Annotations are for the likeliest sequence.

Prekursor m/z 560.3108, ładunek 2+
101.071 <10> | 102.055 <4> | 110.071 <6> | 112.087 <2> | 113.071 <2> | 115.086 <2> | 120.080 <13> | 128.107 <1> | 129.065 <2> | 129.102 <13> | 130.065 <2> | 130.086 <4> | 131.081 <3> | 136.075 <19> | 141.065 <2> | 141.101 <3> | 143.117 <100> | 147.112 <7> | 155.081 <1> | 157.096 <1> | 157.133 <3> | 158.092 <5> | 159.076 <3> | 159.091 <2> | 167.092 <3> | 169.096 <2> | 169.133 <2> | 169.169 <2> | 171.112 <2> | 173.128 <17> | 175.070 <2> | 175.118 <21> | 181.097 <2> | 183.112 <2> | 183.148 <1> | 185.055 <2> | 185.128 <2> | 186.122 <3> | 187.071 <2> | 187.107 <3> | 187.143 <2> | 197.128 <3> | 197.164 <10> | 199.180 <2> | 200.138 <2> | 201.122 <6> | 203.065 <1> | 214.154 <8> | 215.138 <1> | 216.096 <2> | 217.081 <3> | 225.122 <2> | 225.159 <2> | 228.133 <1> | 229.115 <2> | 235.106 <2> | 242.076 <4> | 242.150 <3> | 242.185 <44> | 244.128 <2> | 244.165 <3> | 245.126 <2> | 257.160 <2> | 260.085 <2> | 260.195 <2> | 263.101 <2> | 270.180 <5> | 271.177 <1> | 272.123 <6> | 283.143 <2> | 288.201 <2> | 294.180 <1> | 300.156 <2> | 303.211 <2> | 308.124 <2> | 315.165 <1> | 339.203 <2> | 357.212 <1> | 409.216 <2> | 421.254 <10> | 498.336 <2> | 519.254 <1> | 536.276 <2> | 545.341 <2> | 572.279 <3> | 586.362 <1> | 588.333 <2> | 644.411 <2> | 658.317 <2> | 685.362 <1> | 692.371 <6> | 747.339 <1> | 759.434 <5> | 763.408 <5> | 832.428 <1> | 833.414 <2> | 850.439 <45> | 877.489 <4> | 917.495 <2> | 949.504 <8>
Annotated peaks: internal-AG-CO at 101.071 | Imm-R-NH3 at 112.087 | Imm-F at 120.080 | internal-AG at 129.065 | internal-GV-CO at 129.102 | internal-SA-CO at 131.081 | internal-SA-H2O at 141.065 | a1 at 143.117 | internal-GV at 157.096 | y1-NH3 at 158.092 | internal-SA at 159.076 | internal-VS-H2O at 169.096 | b1 at 171.112 | y1 at 175.118 | internal-VS at 187.107 | internal-SAG at 216.096 | internal-AGV at 228.133 | internal-DF-CO at 235.106 | a2 at 242.185 | y2-NH3 at 257.160 | internal-DF at 263.101 | b2 at 270.180 | internal-GVD at 272.123 | internal-VSAG at 315.165 | b3-H2O at 339.203 | b3 at 357.212 | y3 at 421.254 | y4-NH3 at 519.254 | y4 at 536.276 | y6 at 692.371 | y7 at 763.408 | y8-H2O at 832.428 | y8-NH3 at 833.414 | y8 at 850.439 | y9 at 949.504
Sequences that fit:
#1 [Carbamidomethyl]-LVSAGVDFVR: good
Modified residues: carbamidomethylation on the N-terminus
Intensity explained: 63%
Measured neutral mass: 1118.607 Da

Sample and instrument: Proteins were cut into peptides with trypsin. These are HCD spectra acquired on Q Exactive HF.